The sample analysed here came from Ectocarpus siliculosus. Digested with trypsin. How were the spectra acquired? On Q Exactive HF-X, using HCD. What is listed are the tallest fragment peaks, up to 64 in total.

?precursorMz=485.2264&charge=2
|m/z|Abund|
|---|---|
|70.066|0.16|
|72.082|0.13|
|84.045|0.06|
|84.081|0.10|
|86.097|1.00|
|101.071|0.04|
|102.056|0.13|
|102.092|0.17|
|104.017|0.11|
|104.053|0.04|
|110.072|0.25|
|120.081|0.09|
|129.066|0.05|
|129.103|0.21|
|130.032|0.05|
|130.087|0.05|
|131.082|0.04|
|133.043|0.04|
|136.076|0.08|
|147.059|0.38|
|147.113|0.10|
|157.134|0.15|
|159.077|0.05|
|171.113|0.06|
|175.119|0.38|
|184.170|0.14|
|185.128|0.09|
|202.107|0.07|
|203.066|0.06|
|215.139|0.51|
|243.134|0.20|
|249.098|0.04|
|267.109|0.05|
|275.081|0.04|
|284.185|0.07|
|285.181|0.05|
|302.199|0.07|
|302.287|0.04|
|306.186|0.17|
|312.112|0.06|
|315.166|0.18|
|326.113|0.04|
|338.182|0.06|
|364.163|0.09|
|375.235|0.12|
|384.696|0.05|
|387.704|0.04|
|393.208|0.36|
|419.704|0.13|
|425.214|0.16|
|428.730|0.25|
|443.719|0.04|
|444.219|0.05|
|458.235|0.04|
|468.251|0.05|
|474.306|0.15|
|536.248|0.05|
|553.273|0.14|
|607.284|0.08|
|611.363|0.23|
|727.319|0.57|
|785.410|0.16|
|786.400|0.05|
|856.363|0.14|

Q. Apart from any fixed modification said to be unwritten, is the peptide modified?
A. Yes, the peptide is modified: propionamide on C3.

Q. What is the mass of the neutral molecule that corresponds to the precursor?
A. 968.438 Da. Working: subtract the proton mass 1.00728 from the m/z, then multiply by 2.

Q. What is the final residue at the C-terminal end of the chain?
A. Arginine (R)

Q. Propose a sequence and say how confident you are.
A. LEC[+71.0371]QSYR
Est. probability: 0.90

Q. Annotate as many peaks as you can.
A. 84.045 [immonium E-H2O], 86.097 [immonium L/I], 101.071 [immonium Q], 102.056 [immonium E], 136.076 [immonium Y], 175.119 [y(1)], 215.139 [a(2)], 243.134 [b(2)], 338.182 [y(2)], 364.163 [y(5)++], 425.214 [y(3)], 536.248 [y(4)-NH3], 553.273 [y(4)], 727.319 [y(5)], 856.363 [y(6)]

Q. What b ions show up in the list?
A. b2.